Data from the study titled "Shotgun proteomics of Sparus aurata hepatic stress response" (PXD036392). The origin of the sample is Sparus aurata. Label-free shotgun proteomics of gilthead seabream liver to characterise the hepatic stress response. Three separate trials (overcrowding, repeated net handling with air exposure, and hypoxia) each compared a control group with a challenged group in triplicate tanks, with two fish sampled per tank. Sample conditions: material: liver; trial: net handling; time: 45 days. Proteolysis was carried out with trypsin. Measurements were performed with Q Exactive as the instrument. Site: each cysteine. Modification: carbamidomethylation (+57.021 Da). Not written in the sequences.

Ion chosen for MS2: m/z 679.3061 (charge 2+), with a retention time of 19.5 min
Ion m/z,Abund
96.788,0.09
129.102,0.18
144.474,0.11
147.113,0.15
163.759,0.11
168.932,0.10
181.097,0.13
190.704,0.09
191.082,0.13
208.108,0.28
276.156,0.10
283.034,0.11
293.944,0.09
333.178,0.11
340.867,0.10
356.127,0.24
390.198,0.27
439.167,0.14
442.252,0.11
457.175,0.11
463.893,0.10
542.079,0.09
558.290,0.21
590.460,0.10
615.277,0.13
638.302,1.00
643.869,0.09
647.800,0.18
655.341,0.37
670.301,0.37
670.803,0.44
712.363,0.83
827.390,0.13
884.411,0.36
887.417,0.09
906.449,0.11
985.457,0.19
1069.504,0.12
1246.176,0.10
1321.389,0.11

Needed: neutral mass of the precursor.
Applying (m/z − 1.00728) × 2 yields 1356.598 Da.

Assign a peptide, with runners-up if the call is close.
QPM(ox)TGDGPPAGGEK (confidence 0.99)

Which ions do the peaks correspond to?
  712.36 y8
  670.80 parent-H2O++ iso1
  655.34 y7
  670.30 parent-H2O++
  884.41 y10
  208.11 b2-H2O
  390.20 y4
  356.13 b3-NH3
  558.29 y6
  985.46 y11
  129.10 y1-H2O
  147.11 y1
  615.28 y13++
  827.39 y9
  333.18 y3
  457.18 b4-NH3
  276.16 y2

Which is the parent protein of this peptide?
Solute carrier family 3 member 2a (LOC115589768, A0A671YZB2), residues 127 to 140.